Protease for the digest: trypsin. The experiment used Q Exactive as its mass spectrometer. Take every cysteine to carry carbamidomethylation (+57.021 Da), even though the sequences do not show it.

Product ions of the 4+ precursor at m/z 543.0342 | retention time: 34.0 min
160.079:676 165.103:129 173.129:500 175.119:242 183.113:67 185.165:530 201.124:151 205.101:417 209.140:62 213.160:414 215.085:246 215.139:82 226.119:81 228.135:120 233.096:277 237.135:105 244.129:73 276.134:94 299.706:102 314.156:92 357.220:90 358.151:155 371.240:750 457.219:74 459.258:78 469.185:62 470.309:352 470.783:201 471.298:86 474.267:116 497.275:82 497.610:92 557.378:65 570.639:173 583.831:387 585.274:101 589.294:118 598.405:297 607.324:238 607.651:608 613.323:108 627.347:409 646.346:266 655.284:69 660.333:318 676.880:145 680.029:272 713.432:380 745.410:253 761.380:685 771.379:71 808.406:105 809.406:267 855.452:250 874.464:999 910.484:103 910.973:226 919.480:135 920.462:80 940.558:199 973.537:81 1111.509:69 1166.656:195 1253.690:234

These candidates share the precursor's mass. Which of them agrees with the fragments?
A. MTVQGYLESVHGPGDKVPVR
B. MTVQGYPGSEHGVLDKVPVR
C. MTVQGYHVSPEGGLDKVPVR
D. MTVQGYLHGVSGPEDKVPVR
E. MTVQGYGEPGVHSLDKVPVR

Answer C: MTVQGYHVSPEGGLDKVPVR.

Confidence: very strong
Peaks accounted for: 175.119 y1, 371.240 y3, 470.309 y4, 598.405 y5, 299.706 y5++, 713.432 y6, 357.220 y6++, 940.558 y9, 470.783 y9++, 1166.656 y11, 583.831 y11++, 1253.690 y12, 627.347 y12++, 676.880 y13++, 745.410 y14++, 497.275 y14+++, 855.452 y16++, 570.639 y16+++, 919.480 y17++, 613.323 y17+++, 646.346 y18+++, 680.029 y19+++, 233.096 b2, 910.484 y17-H2O++, 910.973 y17-NH3++, 215.085 b2-H2O, 314.156 b3-H2O, 205.101 a2, 173.129 int(TV-CO), 183.113 int(TV-H2O), 201.124 int(TV), 209.140 int(HV-CO), 228.135 int(VQ), 237.135 int(HV), 244.129 int(DK), 358.151 int(GYH), 457.219 int(GYHV), 497.610 y14+++ isotope